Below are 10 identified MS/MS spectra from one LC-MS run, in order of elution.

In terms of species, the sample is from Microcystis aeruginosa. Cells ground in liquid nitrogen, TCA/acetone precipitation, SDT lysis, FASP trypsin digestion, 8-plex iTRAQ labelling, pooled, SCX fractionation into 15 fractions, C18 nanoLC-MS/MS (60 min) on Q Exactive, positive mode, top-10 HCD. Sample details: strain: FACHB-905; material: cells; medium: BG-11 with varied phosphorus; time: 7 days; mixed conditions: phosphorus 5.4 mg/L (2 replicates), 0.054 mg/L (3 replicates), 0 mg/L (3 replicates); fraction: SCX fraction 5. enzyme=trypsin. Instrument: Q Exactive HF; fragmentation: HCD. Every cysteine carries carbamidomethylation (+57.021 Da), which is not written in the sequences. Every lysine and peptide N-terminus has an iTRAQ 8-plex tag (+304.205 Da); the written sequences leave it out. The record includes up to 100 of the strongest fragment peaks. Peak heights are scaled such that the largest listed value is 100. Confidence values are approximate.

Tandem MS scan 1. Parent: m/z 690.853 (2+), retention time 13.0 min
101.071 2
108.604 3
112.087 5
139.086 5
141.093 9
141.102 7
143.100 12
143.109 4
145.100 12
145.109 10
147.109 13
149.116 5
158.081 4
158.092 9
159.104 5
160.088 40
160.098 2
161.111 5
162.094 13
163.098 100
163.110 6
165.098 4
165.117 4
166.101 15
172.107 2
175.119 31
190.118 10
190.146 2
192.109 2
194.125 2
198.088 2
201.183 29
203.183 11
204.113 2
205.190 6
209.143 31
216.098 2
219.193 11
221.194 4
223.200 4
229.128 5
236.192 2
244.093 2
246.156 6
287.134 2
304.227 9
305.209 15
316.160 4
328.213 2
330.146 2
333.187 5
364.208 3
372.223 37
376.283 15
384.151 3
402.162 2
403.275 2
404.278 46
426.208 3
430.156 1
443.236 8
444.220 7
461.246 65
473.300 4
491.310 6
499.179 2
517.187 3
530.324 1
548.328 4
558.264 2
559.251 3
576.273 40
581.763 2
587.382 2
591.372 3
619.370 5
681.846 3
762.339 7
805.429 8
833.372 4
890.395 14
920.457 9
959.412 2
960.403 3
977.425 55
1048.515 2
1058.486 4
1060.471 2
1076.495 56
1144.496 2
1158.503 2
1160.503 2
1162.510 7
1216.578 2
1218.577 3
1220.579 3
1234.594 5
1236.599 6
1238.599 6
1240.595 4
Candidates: {"VSGAADDQSAR": "very strong, 99%"}
Bonds covered: 9 of 10
Annotated peaks: 461.25 (y4) | 977.43 (y10) | 404.28 (b1) | 576.27 (y5) | 175.12 (y1) | 376.28 (a1) | 890.40 (y9) | 158.09 (y1-NH3) | 920.46 (b7) | 443.24 (y4-H2O) | 805.43 (b6) | 762.34 (y7) | 444.22 (y4-NH3) | 491.31 (b2) | 246.16 (y2) | 619.37 (b4) | 112.09 (imm(R-NH3)) | 333.19 (y3) | 229.13 (y2-NH3) | 833.37 (y8) | 548.33 (b3) | 473.30 (b2-H2O) | 316.16 (y3-NH3) | 960.40 (y10-NH3) | 681.85 (precursor-H2O++) | 591.37 (a4) | 559.25 (y5-NH3) | 101.07 (imm(Q)) | 1048.52 (b8) | 558.26 (y5-H2O) | 402.16 (int(DQSA)) | 216.10 (int(SGA)) | 959.41 (y10-H2O) | 287.13 (int(QSA)) | 198.09 (int(SGA-H2O)) | 430.16 (int(ADDQ)) | 530.32 (b3-H2O)

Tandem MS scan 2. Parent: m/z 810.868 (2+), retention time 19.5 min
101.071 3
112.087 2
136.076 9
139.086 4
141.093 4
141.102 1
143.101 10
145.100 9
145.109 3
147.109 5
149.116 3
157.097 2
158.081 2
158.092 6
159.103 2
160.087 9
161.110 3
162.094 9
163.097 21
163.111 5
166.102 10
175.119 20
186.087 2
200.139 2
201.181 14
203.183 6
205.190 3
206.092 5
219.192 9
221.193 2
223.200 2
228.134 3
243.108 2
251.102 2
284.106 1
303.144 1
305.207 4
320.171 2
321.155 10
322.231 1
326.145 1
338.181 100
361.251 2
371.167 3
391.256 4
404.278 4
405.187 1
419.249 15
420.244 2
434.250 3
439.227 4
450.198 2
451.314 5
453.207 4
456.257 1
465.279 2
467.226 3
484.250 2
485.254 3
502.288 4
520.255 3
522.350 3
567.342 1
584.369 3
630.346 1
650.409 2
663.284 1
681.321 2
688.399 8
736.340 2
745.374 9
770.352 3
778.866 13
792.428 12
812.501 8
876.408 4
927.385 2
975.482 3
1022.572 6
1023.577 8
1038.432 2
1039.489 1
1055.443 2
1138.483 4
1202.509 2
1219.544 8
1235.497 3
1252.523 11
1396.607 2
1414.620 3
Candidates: {"NM[+15.9949]QDMVEDYR": "very strong, 99%"}
Bonds covered: 8 of 9
Annotated peaks: 338.18 (y2) | 175.12 (y1) | 419.25 (b1) | 778.87 (precursor-CH4SO++) | 321.16 (y2-NH3) | 136.08 (imm(Y)) | 745.37 (b4-CH4SO) | 158.09 (y1-NH3) | 1138.48 (y9-CH4SO) | 502.29 (b2-CH4SO) | 453.21 (y3) | 391.26 (a1) | 101.07 (imm(Q)) | 975.48 (b6-CH4SO) | 927.39 (y7) | 112.09 (imm(R-NH3)) | 681.32 (y5) | 1055.44 (y8) | 320.17 (y2-H2O) | 1039.49 (b6) | 630.35 (b3-CH4SO)

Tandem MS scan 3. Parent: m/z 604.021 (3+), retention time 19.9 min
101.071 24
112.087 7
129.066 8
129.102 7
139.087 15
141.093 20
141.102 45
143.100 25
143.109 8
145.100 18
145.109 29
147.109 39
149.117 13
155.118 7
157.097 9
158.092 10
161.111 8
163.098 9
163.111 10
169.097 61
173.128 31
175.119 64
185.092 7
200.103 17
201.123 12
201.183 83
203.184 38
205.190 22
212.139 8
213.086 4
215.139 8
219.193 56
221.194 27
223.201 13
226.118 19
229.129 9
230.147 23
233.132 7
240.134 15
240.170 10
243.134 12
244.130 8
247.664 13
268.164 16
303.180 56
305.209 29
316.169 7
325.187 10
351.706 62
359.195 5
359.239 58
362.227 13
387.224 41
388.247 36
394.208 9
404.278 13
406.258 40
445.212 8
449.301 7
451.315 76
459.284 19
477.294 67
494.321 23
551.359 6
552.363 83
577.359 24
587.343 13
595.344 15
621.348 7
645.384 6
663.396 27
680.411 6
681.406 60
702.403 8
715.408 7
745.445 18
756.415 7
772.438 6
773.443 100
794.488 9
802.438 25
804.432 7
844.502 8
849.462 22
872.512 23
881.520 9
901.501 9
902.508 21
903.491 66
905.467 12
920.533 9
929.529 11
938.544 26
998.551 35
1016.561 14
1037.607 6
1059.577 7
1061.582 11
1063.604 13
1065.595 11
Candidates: {"TAQPAVGSIETK": "very strong, 99%"}
Bonds covered: 10 of 11
Annotated peaks: 773.44 (b5) | 552.36 (y2) | 451.32 (y1) | 477.29 (b2) | 681.41 (y3) | 406.26 (b1) | 998.55 (b8-H2O) | 305.21 (tag ion) | 663.40 (y3-H2O) | 938.54 (y6) | 101.07 (imm(Q)) | 577.36 (a3) | 872.51 (b6) | 459.28 (b2-H2O) | 226.12 (int(VGS-H2O)) | 745.45 (a5) | 268.16 (int(PAV)) | 1016.56 (b8) | 587.34 (b3-H2O) | 929.53 (b7) | 325.19 (int(PAVG)) | 794.49 (y4) | 920.53 (y6-H2O) | 881.52 (y5) | 702.40 (b4) | 244.13 (int(VGS)) | 756.42 (b5-NH3) | 449.30 (a2) | 1037.61 (y7)

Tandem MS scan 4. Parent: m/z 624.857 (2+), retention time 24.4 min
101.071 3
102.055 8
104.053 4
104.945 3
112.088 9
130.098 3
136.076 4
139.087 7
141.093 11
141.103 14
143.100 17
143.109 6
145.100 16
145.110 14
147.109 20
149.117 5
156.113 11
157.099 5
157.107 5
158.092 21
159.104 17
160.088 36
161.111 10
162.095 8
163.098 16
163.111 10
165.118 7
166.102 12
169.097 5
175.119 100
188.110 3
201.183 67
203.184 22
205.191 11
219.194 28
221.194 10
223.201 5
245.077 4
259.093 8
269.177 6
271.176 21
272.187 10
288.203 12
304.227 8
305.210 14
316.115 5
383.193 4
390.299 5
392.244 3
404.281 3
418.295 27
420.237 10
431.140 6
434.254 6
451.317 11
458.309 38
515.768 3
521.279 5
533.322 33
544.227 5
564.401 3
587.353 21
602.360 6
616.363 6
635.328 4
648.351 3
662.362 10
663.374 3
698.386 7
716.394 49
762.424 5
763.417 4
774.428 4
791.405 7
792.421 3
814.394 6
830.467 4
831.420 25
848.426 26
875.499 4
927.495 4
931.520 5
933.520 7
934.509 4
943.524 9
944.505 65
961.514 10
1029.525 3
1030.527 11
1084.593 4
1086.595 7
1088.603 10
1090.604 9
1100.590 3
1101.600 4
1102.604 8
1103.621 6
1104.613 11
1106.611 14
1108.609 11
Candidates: {"LDEEGIIR": "very strong, 99%"}
Bonds covered: 7 of 7
Annotated peaks: 175.12 (y1) | 716.39 (y6) | 458.31 (y4) | 533.32 (b2) | 418.30 (b1) | 848.43 (b5) | 831.42 (y7) | 271.18 (y2-NH3) | 158.09 (y1-NH3) | 587.35 (y5) | 305.21 (tag ion) | 288.20 (y2) | 961.51 (b6) | 662.36 (b3) | 112.09 (imm(R-NH3)) | 102.06 (imm(E)) | 698.39 (y6-H2O) | 933.52 (a6) | 791.41 (b4) | 431.14 (int(DEEG)) | 814.39 (y7-NH3) | 157.11 (y1-H2O) | 316.12 (int(EEG)) | 390.30 (a1) | 763.42 (a4)

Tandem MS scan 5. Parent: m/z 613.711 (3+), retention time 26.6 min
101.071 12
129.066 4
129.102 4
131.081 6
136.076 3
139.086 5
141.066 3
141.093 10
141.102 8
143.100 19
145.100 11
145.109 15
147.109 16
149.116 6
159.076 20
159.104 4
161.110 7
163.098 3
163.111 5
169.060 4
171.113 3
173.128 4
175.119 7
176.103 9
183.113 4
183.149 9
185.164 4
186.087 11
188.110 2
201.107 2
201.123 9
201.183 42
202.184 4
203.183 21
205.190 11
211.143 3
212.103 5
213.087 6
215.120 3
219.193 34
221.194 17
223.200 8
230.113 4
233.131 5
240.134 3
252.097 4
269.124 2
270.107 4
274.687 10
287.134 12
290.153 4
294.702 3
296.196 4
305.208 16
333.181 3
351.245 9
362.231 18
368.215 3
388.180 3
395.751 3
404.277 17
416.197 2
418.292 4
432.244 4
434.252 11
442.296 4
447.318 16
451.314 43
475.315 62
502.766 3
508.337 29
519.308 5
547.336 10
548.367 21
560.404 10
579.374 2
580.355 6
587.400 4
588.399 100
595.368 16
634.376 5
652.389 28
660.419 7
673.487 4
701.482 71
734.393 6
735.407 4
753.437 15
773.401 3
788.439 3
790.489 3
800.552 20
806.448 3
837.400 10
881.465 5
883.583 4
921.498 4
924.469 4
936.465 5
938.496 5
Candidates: {"GLILVTGQTGSGK": "very strong, 99%"}
Bonds covered: 10 of 12
Annotated peaks: 588.40 (b3) | 701.48 (b4) | 475.32 (b2) | 451.31 (y1) | 508.34 (y2) | 652.39 (y4) | 800.55 (b5) | 159.08 (int(TG)) | 362.23 (b1) | 305.21 (tag ion) | 595.37 (y3) | 447.32 (a2) | 753.44 (y5) | 287.13 (int(TGQ)) | 101.07 (imm(Q)) | 186.09 (int(GQ)) | 560.40 (a3) | 201.12 (int(VT)) | 131.08 (int(TG-CO)) | 212.10 (int(QT-H2O)) | 634.38 (y4-H2O) | 183.11 (int(VT-H2O)) | 673.49 (a4) | 173.13 (int(VT-CO)) | 230.11 (int(QT)) | 883.58 (b6-H2O) | 432.24 (y6-H2O++) | 368.22 (y5-H2O++) | 388.18 (int(TGQT)) | 141.07 (int(TG-H2O)) | 269.12 (int(TGQ-H2O))

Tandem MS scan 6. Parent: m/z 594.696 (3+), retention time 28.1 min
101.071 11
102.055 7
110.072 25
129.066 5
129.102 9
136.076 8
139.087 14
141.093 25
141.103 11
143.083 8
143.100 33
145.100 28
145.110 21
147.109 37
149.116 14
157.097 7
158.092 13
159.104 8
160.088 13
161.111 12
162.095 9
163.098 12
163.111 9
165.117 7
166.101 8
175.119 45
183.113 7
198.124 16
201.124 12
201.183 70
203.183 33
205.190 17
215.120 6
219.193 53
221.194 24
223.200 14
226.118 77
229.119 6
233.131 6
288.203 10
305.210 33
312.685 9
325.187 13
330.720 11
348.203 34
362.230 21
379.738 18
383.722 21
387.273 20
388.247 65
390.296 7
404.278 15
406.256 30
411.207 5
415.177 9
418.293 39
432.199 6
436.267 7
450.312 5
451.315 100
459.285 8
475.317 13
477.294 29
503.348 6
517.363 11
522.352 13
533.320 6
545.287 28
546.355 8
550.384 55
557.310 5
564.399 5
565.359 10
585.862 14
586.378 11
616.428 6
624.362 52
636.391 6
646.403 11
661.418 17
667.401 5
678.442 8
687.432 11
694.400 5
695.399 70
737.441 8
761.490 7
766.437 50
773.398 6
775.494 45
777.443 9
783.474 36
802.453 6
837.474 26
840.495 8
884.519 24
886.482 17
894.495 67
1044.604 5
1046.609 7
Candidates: {"TAFAAAGLPQVK": "very strong, 99%"}
Bonds covered: 11 of 11
Annotated peaks: 451.32 (y1) | 695.40 (b4) | 894.50 (b7) | 388.25 (y4++) | 550.38 (y2) | 624.36 (b3) | 766.44 (b5) | 775.49 (y4) | 305.21 (tag ion) | 406.26 (b1) | 477.29 (b2) | 837.47 (b6) | 379.74 (y4-NH3++) | 661.42 (y3-NH3) | 325.19 (int(PQV)) | 101.07 (imm(Q)) | 678.44 (y3) | 459.29 (b2-H2O) | 667.40 (a4)

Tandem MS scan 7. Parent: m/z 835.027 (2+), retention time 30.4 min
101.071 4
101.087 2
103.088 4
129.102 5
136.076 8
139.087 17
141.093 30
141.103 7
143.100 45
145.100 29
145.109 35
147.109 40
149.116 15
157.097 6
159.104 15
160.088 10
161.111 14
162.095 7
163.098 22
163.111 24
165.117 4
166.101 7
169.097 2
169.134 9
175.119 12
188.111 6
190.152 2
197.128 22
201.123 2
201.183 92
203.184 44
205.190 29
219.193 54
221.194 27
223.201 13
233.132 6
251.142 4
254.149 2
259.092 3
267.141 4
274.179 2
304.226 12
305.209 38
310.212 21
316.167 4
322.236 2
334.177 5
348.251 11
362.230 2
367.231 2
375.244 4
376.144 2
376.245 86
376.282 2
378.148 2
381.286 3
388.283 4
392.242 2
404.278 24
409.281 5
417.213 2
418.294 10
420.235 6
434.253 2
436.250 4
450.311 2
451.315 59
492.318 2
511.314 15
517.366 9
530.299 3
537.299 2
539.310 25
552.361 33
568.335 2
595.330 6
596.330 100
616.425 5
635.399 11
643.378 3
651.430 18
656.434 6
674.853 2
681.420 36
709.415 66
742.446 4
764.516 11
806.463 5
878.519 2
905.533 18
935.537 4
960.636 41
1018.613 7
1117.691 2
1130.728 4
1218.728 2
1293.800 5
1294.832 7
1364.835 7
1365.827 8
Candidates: {"AYGIPVIVTK": "very strong, 99%"}
Bonds covered: 9 of 9
Annotated peaks: 596.33 (b3) | 376.25 (b1) | 709.42 (b4) | 451.32 (y1) | 960.64 (y6) | 305.21 (tag ion) | 681.42 (a4) | 552.36 (y2) | 539.31 (b2) | 310.21 (int(IPV)) | 905.53 (b6) | 651.43 (y3) | 511.31 (a2) | 764.52 (y4) | 348.25 (a1) | 136.08 (imm(Y)) | 1018.61 (b7) | 409.28 (int(PVIV)) | 1293.80 (y9) | 806.46 (b5) | 1130.73 (y8) | 568.34 (a3) | 367.23 (int(GIPV)) | 1117.69 (b8) | 1218.73 (b9)

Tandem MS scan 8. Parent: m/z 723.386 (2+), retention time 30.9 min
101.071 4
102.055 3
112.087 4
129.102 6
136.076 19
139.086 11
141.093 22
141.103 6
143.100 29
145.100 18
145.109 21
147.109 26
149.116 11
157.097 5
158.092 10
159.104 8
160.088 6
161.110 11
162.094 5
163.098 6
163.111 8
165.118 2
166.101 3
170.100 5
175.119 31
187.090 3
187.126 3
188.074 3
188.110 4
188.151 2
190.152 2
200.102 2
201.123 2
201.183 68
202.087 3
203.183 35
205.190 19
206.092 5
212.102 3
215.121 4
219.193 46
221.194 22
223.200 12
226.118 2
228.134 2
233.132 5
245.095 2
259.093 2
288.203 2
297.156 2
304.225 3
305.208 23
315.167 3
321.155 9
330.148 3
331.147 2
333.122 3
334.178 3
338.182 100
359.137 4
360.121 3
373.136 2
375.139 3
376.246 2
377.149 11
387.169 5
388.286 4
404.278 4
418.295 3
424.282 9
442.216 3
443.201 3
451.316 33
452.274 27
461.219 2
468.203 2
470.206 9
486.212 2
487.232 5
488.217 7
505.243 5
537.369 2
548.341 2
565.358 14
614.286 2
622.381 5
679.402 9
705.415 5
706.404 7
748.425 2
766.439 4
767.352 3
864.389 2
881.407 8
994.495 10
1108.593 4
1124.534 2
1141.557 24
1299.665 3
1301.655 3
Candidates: {"FINSLNDYR": "very strong, 99%"}
Bonds covered: 6 of 8
Annotated peaks: 338.18 (y2) | 175.12 (y1) | 136.08 (imm(Y)) | 565.36 (b2) | 158.09 (y1-NH3) | 994.50 (y8) | 424.28 (a1) | 321.16 (y2-NH3) | 679.40 (b3) | 881.41 (y7) | 1108.59 (b7) | 112.09 (imm(R-NH3)) | 766.44 (b4) | 315.17 (int(INS)) | 864.39 (y7-NH3) | 748.43 (b4-H2O) | 297.16 (int(INS-H2O)) | 537.37 (a2)

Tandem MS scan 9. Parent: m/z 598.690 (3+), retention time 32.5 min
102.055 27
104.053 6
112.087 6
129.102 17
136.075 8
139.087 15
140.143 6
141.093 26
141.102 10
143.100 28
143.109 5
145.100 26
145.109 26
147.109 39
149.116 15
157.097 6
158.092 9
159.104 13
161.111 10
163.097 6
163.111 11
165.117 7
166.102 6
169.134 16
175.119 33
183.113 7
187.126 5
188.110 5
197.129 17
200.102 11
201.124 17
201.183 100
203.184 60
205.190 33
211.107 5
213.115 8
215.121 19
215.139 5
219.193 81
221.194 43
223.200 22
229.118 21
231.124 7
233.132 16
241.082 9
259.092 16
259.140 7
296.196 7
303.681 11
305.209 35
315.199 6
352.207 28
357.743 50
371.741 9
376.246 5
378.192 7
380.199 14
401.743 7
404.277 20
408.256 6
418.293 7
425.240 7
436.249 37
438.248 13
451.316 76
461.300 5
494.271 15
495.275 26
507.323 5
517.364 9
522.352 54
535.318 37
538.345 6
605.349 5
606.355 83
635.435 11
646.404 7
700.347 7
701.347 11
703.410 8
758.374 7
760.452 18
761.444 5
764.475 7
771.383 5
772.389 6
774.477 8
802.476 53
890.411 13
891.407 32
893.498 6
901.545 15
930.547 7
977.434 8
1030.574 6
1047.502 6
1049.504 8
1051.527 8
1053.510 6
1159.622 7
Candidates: {"MVAPVVEEIAK": "very strong, 99%"}
Bonds covered: 10 of 10
Annotated peaks: 606.36 (b3) | 451.32 (y1) | 522.35 (y2) | 802.48 (b5) | 535.32 (b2) | 436.25 (b1) | 305.21 (tag ion) | 102.06 (imm(E)) | 901.55 (b6) | 635.44 (y3) | 703.41 (b4) | 774.48 (a5) | 296.20 (int(PVV)) | 764.48 (y4) | 1159.62 (b8) | 425.24 (int(PVVE)) | 408.26 (a1) | 1030.57 (b7) | 104.05 (imm(M)) | 507.32 (a2)

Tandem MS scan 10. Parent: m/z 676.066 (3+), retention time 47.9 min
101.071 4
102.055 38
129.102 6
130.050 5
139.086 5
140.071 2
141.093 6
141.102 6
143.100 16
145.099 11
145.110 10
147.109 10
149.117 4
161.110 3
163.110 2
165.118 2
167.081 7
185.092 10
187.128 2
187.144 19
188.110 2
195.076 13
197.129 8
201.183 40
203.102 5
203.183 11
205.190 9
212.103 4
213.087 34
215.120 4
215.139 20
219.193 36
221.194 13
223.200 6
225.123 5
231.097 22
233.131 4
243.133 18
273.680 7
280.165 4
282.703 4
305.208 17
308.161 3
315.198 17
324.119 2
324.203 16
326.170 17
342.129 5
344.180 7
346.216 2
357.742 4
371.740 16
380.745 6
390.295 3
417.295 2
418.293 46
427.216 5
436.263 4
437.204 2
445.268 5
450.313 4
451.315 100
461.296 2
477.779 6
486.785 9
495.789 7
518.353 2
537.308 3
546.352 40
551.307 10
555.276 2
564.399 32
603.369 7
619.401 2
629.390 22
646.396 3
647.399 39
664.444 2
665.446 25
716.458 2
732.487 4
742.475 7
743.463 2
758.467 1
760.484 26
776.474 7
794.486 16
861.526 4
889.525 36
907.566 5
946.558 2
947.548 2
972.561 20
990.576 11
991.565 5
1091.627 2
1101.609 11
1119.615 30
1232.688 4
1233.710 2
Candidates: {"LQTLETELETLK": "very strong, 99%"}
Bonds covered: 11 of 11
Annotated peaks: 451.32 (y1) | 418.29 (b1) | 546.35 (b2) | 647.40 (b3) | 102.06 (imm(E)) | 889.53 (b5) | 213.09 (int(ET-H2O)) | 564.40 (y2) | 1119.62 (b7) | 760.48 (b4) | 665.45 (y3) | 629.39 (b3-H2O) | 231.10 (int(ET)) | 972.56 (b6-H2O) | 215.14 (int(TL)) | 187.14 (int(TL-CO)) | 243.13 (int(LE)) | 326.17 (int(TLE-H2O)) | 305.21 (tag ion) | 794.49 (y4) | 1101.61 (b7-H2O) | 990.58 (b6) | 197.13 (int(TL-H2O)) | 344.18 (int(TLE)) | 776.47 (y4-H2O) | 742.48 (b4-H2O) | 907.57 (y5) | 203.10 (int(ET-CO)) | 225.12 (int(LE-H2O)) | 282.70 (y2++) | 1232.69 (b8) | 732.49 (a4) | 861.53 (a5) | 101.07 (imm(Q)) | 390.30 (a1) | 619.40 (a3) | 743.46 (b4-NH3) | 518.35 (a2)